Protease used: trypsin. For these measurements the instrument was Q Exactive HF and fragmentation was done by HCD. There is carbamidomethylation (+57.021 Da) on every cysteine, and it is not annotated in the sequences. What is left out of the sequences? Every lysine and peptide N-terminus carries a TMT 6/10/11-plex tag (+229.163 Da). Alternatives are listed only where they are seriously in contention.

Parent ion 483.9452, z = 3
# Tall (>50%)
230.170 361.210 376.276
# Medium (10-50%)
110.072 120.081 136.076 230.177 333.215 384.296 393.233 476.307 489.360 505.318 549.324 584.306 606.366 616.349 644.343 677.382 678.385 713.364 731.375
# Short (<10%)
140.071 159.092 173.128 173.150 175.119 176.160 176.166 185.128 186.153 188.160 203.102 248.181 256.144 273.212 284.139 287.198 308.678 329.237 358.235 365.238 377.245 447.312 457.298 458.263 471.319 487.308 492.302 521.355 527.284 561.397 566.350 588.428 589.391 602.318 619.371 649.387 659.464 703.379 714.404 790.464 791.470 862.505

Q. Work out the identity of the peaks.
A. y1 376.276, y2 505.318, y3 606.366, b1 361.210, b2 458.263, b3 644.343, b4 731.375, y2-H2O 487.308, b4-H2O 713.364, a1 333.215, a3 616.349, a4 703.379, imm. W 159.092, whole tag 230.170

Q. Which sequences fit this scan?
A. MPWSITEK
Reliability: almost certain

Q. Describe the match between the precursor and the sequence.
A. The expected m/z is 483.9440, making the error +2.4 ppm.

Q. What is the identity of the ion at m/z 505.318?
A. The identity of the m/z 505.318 peak is y2: the last 2 residues (EK), charge 1+.